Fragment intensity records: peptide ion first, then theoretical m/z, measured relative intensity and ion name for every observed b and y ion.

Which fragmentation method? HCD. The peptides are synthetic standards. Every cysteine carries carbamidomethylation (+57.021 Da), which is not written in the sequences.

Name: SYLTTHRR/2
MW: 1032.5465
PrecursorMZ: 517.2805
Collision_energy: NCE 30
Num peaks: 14
175.119 100 y1
251.103 81 b2
285.167 5 y4++
335.691 16 y5++
364.187 20 b3
392.233 30 y6++
465.234 15 b4
468.279 9 y3
473.764 18 y7++
569.327 7 y4
670.374 22 y5
703.341 6 b6
783.458 9 y6
859.442 64 b7

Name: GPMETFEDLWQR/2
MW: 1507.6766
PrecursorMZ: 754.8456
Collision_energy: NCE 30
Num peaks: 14
155.081 49 b2
175.119 16 y1
286.122 14 b3
303.178 6 y2
415.165 15 b4
489.257 18 y3
602.341 32 y4
717.368 27 y5
726.335 4 y11++
846.410 40 y6
993.479 61 y7
1094.526 100 y8
1223.569 55 y9
1354.610 33 y10

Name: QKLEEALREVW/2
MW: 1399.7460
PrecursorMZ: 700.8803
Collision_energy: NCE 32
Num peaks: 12
205.097 57 y1
257.161 8 b2
304.166 7 y2
370.245 30 b3
589.309 20 y4
598.835 12 b10++
636.851 15 y10++
702.393 28 y5
773.430 52 y6
902.473 65 y7
1031.516 92 y8
1144.600 100 y9

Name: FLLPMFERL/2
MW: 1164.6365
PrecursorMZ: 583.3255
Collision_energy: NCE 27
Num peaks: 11
132.102 2 y1
261.160 58 b2
374.244 6 b3
396.707 30 y6++
417.246 1 y3
453.249 11 y7++
564.314 6 y4
695.354 8 y5
792.407 100 y6
905.491 21 y7
1018.575 2 y8

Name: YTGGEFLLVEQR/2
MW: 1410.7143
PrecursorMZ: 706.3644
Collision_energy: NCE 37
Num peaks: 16
175.119 34 y1
265.118 25 b2
303.178 79 y2
322.140 2 b3
379.161 5 b4
432.220 41 y3
508.204 4 b5
531.289 59 y4
644.373 86 y5
655.272 1 b6
757.457 63 y6
904.525 64 y7
1033.568 15 y8
1090.589 20 y9
1147.611 100 y10
1248.658 23 y11

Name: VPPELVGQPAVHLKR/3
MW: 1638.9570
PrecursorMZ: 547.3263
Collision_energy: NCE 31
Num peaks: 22
175.119 12 y1
197.128 26 b2
277.182 6 y4++
303.214 4 y2
326.716 2 y5++
410.761 20 y7++
416.298 4 y3
503.301 8 y9++
536.308 6 b5
552.835 10 y10++
553.357 18 y4
609.378 14 y11++
652.425 6 y5
673.899 8 y12++
722.425 100 y13++
770.952 8 y14++
820.515 31 y7
948.574 2 y8
988.546 2 b10
1005.595 16 y9
1104.664 4 y10
1217.748 2 y11

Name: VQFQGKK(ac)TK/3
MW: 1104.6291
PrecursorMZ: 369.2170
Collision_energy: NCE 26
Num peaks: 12
147.113 17 y1
228.134 22 b2
248.160 14 y2
302.195 6 y5++
366.224 15 y6++
418.266 36 y3
439.758 100 y7++
503.788 35 y8++
546.361 8 y4
603.382 91 y5
731.441 18 y6
878.509 3 y7

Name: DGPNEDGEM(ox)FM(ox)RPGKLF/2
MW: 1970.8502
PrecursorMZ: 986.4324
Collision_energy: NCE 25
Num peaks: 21
270.108 2 b3
384.151 3 b4
407.265 2 y3
513.194 8 b5
561.340 12 y5
628.221 15 b6
672.826 3 y11++
717.441 7 y6
730.339 3 y12++
794.860 5 y13++
814.285 3 b8
847.351 12 b15++
864.476 4 y7
900.408 20 y15++
903.893 28 b16++
928.919 100 y16++
961.320 3 b9
1011.544 4 y8
1158.580 5 y9
1344.644 10 y11
1411.525 2 b12

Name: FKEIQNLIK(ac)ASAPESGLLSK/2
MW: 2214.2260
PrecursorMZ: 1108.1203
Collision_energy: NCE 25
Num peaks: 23
234.145 10 y2
276.171 11 b2
347.229 25 y3
405.213 11 b3
518.297 11 b4
604.366 16 y6
646.356 10 b5
830.462 100 y8
873.483 31 b7
901.499 44 y9
970.539 8 y18++
986.567 47 b8
988.531 78 y10
1059.568 73 y11
1156.672 58 b9
1227.710 58 b10
1229.674 96 y12
1314.742 29 b11
1342.758 55 y13
1385.779 40 b12
1455.842 13 y14
1569.885 24 y15
1697.943 12 y16

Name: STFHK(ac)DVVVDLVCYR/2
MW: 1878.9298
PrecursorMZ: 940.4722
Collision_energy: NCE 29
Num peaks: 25
175.119 15 y1
338.182 9 y2
473.214 41 b4
498.213 27 y3
585.793 3 b10++
597.281 12 y4
643.320 47 b5
710.365 58 y5
758.347 46 b6
772.898 85 y12++
825.392 38 y6
846.432 24 y13++
857.415 41 b7
896.956 3 y14++
924.461 50 y7
956.484 25 b8
1023.529 71 y8
1055.552 14 b9
1122.598 36 y9
1170.579 13 b10
1237.625 100 y10
1283.663 4 b11
1382.731 8 b12
1407.730 63 y11
1544.789 8 y12

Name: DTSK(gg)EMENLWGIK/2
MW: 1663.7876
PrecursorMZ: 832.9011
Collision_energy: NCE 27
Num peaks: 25
147.113 21 y1
217.082 7 b2
260.197 8 y2
317.218 52 y3
503.298 34 y4
546.252 11 b4
616.382 11 y5
675.294 15 b5
681.348 38 y10++
703.306 3 b11++
724.864 68 y11++
730.425 24 y6
775.388 17 y12++
806.335 9 b6
859.467 38 y7
935.378 6 b7
990.508 73 y8
1049.420 3 b8
1119.550 100 y9
1162.505 9 b9
1348.584 10 b10
1361.688 10 y10
1405.605 5 b11
1448.720 6 y11
1518.689 5 b12